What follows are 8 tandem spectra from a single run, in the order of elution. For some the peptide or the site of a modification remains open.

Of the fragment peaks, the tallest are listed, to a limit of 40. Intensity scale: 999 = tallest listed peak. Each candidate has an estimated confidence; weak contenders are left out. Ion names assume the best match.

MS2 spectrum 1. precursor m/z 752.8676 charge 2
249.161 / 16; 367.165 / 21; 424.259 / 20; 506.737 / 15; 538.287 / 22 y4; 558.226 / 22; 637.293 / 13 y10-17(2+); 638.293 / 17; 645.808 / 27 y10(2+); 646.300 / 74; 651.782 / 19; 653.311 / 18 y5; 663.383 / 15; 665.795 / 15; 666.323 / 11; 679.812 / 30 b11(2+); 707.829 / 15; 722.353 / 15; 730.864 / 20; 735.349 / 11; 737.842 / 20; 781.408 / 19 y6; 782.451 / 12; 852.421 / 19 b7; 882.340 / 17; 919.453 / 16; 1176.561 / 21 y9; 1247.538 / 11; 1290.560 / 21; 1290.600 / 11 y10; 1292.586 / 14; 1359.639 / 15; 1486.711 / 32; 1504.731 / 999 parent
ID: TLNEEHKDDYLK (confidence 90%)
Monoisotopic mass: 1503.7205 Da; Error: +0.1 ppm; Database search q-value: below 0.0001; Precursor neutral mass: 1503.721 Da

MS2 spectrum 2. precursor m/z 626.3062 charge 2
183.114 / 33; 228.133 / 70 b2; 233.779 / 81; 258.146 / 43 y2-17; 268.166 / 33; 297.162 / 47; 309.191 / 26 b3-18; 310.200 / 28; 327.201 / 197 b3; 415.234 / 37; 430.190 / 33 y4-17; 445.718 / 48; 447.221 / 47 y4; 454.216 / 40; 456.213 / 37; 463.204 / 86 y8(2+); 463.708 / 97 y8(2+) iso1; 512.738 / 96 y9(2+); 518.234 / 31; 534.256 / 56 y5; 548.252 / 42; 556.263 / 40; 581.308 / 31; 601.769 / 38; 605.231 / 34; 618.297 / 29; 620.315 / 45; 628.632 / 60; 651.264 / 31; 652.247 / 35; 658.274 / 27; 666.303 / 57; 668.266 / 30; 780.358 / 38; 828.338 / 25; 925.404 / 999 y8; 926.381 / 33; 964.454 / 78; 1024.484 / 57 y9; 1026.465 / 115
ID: NIVPYMSGDQK (confidence 90%)
Monoisotopic mass: 1250.5965 Da; Error: +1.1 ppm; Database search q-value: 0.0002; Precursor neutral mass: 1250.598 Da

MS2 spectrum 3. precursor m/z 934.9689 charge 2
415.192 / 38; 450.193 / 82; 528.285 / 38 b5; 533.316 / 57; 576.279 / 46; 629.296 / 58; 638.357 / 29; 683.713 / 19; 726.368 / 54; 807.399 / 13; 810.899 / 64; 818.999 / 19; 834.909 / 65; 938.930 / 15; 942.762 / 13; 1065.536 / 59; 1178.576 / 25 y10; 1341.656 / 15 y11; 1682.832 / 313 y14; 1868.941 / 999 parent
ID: SVPMIYNGQEIGYNKR (confidence 60%)
Precursor neutral mass: 1867.923 Da

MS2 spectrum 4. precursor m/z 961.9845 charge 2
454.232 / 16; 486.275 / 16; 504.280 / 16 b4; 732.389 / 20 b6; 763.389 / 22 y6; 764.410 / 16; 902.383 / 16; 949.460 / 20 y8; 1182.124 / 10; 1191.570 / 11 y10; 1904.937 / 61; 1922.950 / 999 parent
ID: EFKVEVNQGEPQVEYK (confidence 90%)
Monoisotopic mass: 1921.9422 Da; Error: +6.4 ppm; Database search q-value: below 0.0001; Precursor neutral mass: 1921.954 Da

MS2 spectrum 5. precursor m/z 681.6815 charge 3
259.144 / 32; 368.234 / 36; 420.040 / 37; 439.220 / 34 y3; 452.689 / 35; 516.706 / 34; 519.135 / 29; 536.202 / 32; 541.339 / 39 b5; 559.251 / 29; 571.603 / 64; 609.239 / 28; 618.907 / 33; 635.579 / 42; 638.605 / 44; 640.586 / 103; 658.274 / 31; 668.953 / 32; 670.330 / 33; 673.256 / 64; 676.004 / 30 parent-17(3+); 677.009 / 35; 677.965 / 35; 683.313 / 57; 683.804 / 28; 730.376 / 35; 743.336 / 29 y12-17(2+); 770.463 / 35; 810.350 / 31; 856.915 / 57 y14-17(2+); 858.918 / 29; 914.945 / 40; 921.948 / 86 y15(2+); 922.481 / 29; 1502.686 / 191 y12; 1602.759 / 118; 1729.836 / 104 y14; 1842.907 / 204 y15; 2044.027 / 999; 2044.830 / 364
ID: SLLQVMKDNNDKAFYEK (confidence 90%)
Monoisotopic mass: 2042.0143 Da; Error: +4.1 ppm; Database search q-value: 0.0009; Precursor neutral mass: 2042.023 Da

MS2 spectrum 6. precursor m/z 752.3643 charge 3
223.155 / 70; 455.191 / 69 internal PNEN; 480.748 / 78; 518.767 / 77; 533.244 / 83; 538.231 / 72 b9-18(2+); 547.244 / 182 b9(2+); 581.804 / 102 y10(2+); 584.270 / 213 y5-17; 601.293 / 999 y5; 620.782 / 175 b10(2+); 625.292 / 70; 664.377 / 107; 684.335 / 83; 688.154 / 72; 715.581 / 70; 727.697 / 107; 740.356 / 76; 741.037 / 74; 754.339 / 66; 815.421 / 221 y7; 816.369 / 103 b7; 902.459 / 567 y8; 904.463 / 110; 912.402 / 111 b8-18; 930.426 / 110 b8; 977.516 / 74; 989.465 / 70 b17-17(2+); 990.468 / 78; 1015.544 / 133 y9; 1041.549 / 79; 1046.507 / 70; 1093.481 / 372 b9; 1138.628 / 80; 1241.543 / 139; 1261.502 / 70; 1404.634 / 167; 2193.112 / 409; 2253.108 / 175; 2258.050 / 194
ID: NKEVEESNYFLSTIPNENK (confidence 90%)
Monoisotopic mass: 2254.0754 Da; Error: -1.9 ppm; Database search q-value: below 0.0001; Precursor neutral mass: 2254.071 Da

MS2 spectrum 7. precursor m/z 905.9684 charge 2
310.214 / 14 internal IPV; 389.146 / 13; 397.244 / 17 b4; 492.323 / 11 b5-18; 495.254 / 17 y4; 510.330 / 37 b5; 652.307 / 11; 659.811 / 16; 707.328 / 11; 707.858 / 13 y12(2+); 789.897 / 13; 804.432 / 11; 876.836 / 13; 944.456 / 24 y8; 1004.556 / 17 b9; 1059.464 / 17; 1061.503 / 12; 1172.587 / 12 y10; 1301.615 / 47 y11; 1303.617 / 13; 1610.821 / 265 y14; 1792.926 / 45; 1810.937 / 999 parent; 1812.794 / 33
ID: SIPVIEIDHPNTSNFK (confidence 90%)
Monoisotopic mass: 1809.9261 Da; Error: -2.1 ppm; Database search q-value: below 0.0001; Precursor neutral mass: 1809.922 Da

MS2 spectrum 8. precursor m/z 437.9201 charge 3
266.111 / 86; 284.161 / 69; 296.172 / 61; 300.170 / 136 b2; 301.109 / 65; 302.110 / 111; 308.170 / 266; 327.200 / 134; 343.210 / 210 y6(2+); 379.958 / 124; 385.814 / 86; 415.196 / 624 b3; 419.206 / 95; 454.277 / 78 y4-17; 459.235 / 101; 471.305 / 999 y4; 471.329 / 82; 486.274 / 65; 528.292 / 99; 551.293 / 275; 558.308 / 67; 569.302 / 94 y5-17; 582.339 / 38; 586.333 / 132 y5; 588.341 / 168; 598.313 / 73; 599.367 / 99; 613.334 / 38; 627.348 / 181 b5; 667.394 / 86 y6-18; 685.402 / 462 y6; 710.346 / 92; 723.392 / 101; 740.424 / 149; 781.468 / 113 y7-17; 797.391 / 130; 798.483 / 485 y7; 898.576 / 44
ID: LWDVLVDPARK (confidence 99%)
Monoisotopic mass: 1310.7347 Da; Error: +2.9 ppm; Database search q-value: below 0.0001; Precursor neutral mass: 1310.738 Da

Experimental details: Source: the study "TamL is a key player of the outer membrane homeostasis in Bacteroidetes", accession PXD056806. Sample species: Flavobacterium johnsoniae. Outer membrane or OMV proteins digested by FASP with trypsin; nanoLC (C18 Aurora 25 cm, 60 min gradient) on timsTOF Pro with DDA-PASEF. Conditions of this sample: medium: CYE medium. The proteins had been digested by trypsin. Source instrument: timsTOF Pro.